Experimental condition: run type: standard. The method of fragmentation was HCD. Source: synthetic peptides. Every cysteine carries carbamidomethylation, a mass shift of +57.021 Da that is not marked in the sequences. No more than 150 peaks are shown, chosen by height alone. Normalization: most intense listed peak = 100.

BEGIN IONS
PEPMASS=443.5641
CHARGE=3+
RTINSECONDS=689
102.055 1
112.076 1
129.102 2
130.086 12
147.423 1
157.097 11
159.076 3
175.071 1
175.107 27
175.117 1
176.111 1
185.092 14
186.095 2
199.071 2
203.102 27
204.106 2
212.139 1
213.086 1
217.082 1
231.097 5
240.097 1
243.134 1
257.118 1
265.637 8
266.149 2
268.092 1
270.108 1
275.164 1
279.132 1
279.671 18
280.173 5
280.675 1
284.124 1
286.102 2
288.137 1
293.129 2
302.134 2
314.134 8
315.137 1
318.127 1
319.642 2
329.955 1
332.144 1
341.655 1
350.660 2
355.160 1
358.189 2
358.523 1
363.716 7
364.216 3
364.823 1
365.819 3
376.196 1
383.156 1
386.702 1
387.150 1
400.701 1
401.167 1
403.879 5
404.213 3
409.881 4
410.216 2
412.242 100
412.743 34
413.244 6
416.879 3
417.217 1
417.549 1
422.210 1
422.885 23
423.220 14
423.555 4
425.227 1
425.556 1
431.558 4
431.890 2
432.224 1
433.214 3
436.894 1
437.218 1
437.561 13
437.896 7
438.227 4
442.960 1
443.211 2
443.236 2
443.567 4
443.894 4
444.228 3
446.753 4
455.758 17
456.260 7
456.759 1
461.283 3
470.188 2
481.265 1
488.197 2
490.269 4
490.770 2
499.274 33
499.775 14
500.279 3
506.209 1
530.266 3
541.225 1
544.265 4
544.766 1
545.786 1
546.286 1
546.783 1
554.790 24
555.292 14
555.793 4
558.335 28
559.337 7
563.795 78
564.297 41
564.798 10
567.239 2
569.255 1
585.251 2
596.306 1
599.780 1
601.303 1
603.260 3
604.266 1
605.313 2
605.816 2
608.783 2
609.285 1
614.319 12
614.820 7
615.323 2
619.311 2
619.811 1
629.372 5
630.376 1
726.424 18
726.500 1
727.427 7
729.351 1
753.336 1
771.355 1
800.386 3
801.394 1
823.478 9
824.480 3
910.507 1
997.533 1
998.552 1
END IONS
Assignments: y1 (175.117) | y4 (461.283) | y5 (558.335) | y5 2+ (279.671) | y6 (629.372) | y7 (726.424) | y7 2+ (363.716) | y8 (823.478) | y8 2+ (412.242) | y9 (910.507) | y9 2+ (455.758) | y10 (997.533) | y10 2+ (499.274) | y11 2+ (563.795) | y11 3+ (376.196) | y12 2+ (614.319) | y12 3+ (409.881) | b2 (203.102) | b3 (332.144) | b5 (506.209) | b6 (603.260) | b8 (771.355) | y9-H2O 2+ (446.753) | y10-H2O 2+ (490.269) | y11-H2O 2+ (554.790) | y12-H2O 2+ (605.313) | b2-H2O (185.092) | b3-H2O (314.134) | b4-H2O (401.167) | b5-H2O (488.197) | b6-H2O (585.251) | b8-H2O (753.336) | a2 (175.107) | precursor-H2O 3+ (437.561) | precursor 3+ (443.567) | int(SS) (175.071) | int(ES-H2O) (199.071) | int(TE-H2O) (213.086) | int(ES) (217.082) | int(TE) (231.097) | int(PPA) (266.149) | int(TES) (318.127) | immonium E (102.055) | a2 isotope (176.111) | b2-H2O isotope (186.095) | b2 isotope (204.106) | y5 2+ isotope (280.173) | y5 2+ 2nd isotope (280.675) | b3-H2O isotope (315.137) | y7 2+ isotope (364.216) | y12 3+ isotope (410.216) | y8 2+ isotope (412.743) | y8 2+ 2nd isotope (413.244) | precursor-H2O 3+ isotope (437.896) | precursor-H2O 3+ 2nd isotope (438.227) | y9 2+ isotope (456.260) | y9 2+ 2nd isotope (456.759) | y10-H2O 2+ isotope (490.770) | y10 2+ isotope (499.775) | y10 2+ 2nd isotope (500.279) | y11-H2O 2+ isotope (555.292) | y11-H2O 2+ 2nd isotope (555.793) | y5 isotope (559.337) | y11 2+ isotope (564.297) | y11 2+ 2nd isotope (564.798) | b6 isotope (604.266) | y12-H2O 2+ isotope (605.816) | y12 2+ isotope (614.820) | y12 2+ 2nd isotope (615.323) | y6 isotope (630.376) | y7 isotope (727.427) | y8 isotope (824.480)
Sequence: TTESSPPAPSKAR
Probability correct: 0.99
Chemical formula: C55H93N17O21
Calculated monoisotopic mass: 1327.6732 Da
Precursor mass error: -2.0 ppm
Bonds covered: 10 of 12
Precursor neutral mass: 1327.670 Da
Order not shown by the fragments: S10-A12